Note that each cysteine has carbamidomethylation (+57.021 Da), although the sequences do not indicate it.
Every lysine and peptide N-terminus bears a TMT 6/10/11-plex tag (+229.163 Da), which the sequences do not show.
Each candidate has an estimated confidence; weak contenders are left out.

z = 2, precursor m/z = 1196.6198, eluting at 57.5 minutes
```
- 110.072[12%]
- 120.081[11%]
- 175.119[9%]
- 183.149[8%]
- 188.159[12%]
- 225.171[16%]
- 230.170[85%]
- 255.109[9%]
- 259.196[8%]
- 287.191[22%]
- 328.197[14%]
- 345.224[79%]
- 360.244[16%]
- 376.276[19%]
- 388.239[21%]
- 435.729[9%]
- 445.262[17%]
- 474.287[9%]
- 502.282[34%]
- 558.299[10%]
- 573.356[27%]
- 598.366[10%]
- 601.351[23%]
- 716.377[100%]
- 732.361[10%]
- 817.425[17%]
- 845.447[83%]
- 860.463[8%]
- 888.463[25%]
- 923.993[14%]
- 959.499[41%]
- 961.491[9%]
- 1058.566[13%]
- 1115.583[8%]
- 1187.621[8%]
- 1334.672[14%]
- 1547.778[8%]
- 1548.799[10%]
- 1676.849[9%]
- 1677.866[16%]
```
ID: GTGGVDTAAVGAVFDISNADRLG
Reliability: high
Elemental formula: C99[13C]4H167N28[15N]O36 | Calculated mass: 2391.2233 Da | Mass error: +0.7 ppm | Matched intensity: 83% | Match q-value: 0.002 | Protein's organism: Mus musculus | Neutral mass: 2391.225 Da | Peptide ends: one end was not made by the enzyme | Residues the ladder does not order: A12-D15, S17-D20, R21-G23
Identified fragments: 120.08 is imm F | 230.17 is whole tag | 259.20 is a1 | 287.19 is b1 | 328.20 is y3-NH3 | 345.22 is y3 | 360.24 is a2 | 388.24 is b2 | 445.26 is b3 | 474.29 is a4 | 502.28 is b4 | 573.36 is a5 | 601.35 is b5 | 716.38 is b6 | 732.36 is y7 | 817.43 is b7 | 845.45 is y8 | 860.46 is a8 | 888.46 is b8 | 959.50 is b9 | 1058.57 is b10 | 1115.58 is b11 | 1187.62 is parent-H2O²⁺ | 1334.67 is y13 | 1547.78 is b15 | 1676.85 is y17 | 1677.87 is y17 M+1

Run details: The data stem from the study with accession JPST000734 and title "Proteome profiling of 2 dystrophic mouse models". Source species: Mus musculus. Sample conditions: strain: C57BL/6 background; material: tibialis anterior muscle; health: mixed: healthy and Duchenne muscular dystrophy models; time: 16 weeks of age; multiplexed genotypes: wild type, mdx, mdx52 (3 mice each); fraction: IEF fraction 08. Digestion enzyme: trypsin. Instrument and fragmentation method: Q Exactive, HCD.